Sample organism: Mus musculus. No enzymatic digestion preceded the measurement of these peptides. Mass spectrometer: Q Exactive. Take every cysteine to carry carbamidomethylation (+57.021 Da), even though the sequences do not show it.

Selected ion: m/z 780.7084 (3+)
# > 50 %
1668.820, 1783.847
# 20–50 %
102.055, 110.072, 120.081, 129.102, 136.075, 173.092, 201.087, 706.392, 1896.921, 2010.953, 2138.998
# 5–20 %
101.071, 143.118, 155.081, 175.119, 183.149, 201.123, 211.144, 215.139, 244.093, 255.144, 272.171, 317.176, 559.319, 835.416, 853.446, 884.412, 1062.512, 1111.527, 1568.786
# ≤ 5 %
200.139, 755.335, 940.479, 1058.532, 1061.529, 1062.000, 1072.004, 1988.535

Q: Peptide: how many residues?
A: The peptide is 20 residues long.

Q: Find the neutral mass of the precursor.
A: (m/z − 1.00728) × 3 = 2339.103 Da.

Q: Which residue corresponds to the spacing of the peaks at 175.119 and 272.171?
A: The gap is 97.052, which matches proline (P), residue mass 97.053.

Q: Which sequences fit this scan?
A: AEENLDTNRWGNSFFSSLPR (99%)

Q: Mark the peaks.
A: y15 at 1783.847; y14 at 1668.820; imm(F) at 120.081; y17 at 2010.953; a2 at 173.092; b2 at 201.087; y16 at 1896.921; y6 at 706.392; imm(E) at 102.055; int(SL) at 201.123; y5 at 559.319; y1 at 175.119; y2-NH3 at 255.144; y2 at 272.171; int(EN) at 244.093; int(LP) at 211.144; int(LP-CO) at 183.149; y7 at 853.446; y8 at 940.479; b7-H2O at 755.335; y18-NH3^2 at 1062.000; y18-H2O^2 at 1061.529